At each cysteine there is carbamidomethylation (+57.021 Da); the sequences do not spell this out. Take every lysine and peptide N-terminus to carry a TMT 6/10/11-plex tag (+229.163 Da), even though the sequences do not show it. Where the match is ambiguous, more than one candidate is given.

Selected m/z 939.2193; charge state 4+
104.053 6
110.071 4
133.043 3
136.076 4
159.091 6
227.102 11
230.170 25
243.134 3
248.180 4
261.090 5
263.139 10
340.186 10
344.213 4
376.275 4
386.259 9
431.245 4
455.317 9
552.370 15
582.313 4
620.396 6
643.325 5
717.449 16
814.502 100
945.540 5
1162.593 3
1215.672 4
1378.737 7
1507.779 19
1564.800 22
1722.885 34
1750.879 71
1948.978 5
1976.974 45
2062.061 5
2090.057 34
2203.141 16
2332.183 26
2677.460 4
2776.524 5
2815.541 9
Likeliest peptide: NSPDTNKYEGWPELLEMEGCMPPKPF
Match confidence: secure
Modified residues: only the fixed ones; Theoretical neutral mass: 3752.8497 Da; Precursor mass error: -0.4 ppm; Explained intensity: 93%; Backbone bonds with an ion: 18 of 25; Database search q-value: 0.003; Neutral mass: 3752.848 Da; Residues whose order the peaks leave open: P3-D4, T5-K7, P12-E13, M17-E18, G19-C20, P25-F26
Assignments:
104.053 6 imm(M)
110.071 4 n/a
133.043 3 imm(C(cam))
136.076 4 imm(Y)
159.091 6 imm(W)
227.102 11 PE internal
230.170 25 intact tag
243.134 3 EL internal
248.180 4 n/a
261.090 5 EM internal
263.139 10 y2
340.186 10 PEL internal
344.213 4 b1
376.275 4 n/a
386.259 9 n/a
431.245 4 b2
455.317 9 PK internal
552.370 15 PPK internal
582.313 4 PELLE internal
620.396 6 y3
643.325 5 b4
717.449 16 y4
814.502 100 y5
945.540 5 y6
1162.593 3 y8
1215.672 4 b7
1378.737 7 b8
1507.779 19 b9
1564.800 22 b10
1722.885 34 a11
1750.879 71 b11
1948.978 5 a13
1976.974 45 b13
2062.061 5 a14
2090.057 34 b14
2203.141 16 b15
2332.183 26 b16
2677.460 4 n/a
2776.524 5 n/a
2815.541 9 n/a

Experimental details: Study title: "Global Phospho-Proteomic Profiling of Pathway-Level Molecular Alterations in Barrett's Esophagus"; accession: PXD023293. Taxon: Homo sapiens. Sample details: material: esophageal biopsy; multiplexed: Barrett's esophagus, paired adjacent normal and non-Barrett's control biopsies. enzyme=trypsin. Measured on Q Exactive HF-X. Processing: isotope clusters collapsed and converted to charge 1; other peaks left as measured.